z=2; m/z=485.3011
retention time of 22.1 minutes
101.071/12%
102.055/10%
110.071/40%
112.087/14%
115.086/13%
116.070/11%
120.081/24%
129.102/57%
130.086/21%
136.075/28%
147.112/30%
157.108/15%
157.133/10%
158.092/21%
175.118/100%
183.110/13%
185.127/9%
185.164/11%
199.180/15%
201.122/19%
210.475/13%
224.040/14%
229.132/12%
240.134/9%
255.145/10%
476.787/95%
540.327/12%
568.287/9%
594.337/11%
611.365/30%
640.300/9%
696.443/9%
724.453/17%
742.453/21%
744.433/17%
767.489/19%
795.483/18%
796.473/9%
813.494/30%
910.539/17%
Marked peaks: 175.118 (y1), 742.453 (y7), 813.494 (y8), 540.327 (b5), 611.365 (b6), 724.453 (b7), 795.483 (b8), 157.108 (y1-H2O), 158.092 (y1-NH3), 229.132 (y2-NH3), 796.473 (y8-NH3), 594.337 (b6-NH3), 767.489 (a8), 476.787 (parent-NH3 2+), 157.133 (internal AL-CO), 185.127 (internal AL), 101.071 (Imm-Q), 112.087 (Imm-R-NH3)
Candidates, best first:
1. RAALQALAR [confident, 99%]
Modifications: none | Matched intensity: 53% | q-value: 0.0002 | Neutral mass: 968.588 Da | Order not fixed by the main ion series: A3-Q5

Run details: Proteins were subjected to digestion with trypsin. For these measurements the instrument was Q Exactive HF.